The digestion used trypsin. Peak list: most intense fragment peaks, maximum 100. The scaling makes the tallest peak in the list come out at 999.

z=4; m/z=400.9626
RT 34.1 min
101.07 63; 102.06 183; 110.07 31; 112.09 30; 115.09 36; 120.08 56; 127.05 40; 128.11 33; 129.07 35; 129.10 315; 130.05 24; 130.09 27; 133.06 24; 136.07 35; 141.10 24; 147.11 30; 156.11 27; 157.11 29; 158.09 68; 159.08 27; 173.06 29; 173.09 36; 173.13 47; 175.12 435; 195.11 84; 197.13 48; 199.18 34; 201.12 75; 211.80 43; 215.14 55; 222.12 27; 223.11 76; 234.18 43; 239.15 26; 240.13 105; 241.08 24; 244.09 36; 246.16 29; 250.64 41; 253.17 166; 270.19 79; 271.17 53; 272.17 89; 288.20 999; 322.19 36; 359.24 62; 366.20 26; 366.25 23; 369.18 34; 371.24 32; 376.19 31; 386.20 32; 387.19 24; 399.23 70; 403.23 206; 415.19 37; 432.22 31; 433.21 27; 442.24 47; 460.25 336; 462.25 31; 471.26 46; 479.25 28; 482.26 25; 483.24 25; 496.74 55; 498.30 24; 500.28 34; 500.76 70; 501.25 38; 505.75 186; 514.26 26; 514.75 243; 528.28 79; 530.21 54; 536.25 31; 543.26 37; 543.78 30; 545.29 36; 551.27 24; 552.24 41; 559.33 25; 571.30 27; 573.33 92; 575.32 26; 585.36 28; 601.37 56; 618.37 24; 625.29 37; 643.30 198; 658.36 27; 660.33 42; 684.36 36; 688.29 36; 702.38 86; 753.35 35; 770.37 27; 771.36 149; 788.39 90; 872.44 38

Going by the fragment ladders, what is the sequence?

The neutral mass of the precursor (m/z 400.9626, 4+) is 1599.821 Da.

y ladder as read from the C-terminus, with water plus a proton (19.018) as the base:
y1 175.12: +156.10 = R
y2 288.20: +113.08 = L/I
y3 403.23: +115.03 = D
y4 460.25: +57.02 = G
y5 573.33: +113.08 = L/I
y6 702.38: +129.05 = E
Beyond the last y ion, up to the whole peptide (MH+): 898.45 = a gap that this step does not resolve

b series read N-terminus first; origin at a proton (1.007):
b2 270.19: +269.18 = a mass that would fit L/I + R
b3 399.23: +129.04 = E
b4 528.28: +129.05 = E
b5 643.30: +115.02 = D
b6 771.36: +128.06 = Q

Between the cleavages of b 771.36 and y 702.38, by the precursor mass: 128.10 = K

Combined: {269.18}EEDQKELGDLR. These steps give only the mass of each gap. I and L are not distinguished.

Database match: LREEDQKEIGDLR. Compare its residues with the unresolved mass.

LR accounts for the 269.18 gap (calc. 269.185).
Total: 1599.822 Da calculated, 1599.821 Da from the precursor.

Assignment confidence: 0.99
Explained peaks: {"175.12": "y1", "288.20": "y2", "403.23": "y3", "460.25": "y4", "573.33": "y5", "702.38": "y6", "270.19": "b2", "399.23": "b3", "528.28": "b4", "643.30": "b5", "771.36": "b6", "514.75": "b8++", "571.30": "b9++", "157.11": "y1-H2O", "158.09": "y1-NH3", "271.17": "y2-NH3", "386.20": "y3-NH3", "442.24": "y4-H2O", "684.36": "y6-H2O", "471.26": "y8-NH3++", "253.17": "b2-NH3", "625.29": "b5-H2O", "753.35": "b6-H2O", "505.75": "b8-H2O++", "371.24": "a3", "500.28": "a4", "173.06": "internal GD", "244.09": "internal DQ", "415.19": "internal REE", "530.21": "internal REED", "101.07": "imm Q", "102.06": "imm E", "112.09": "imm R-NH3"}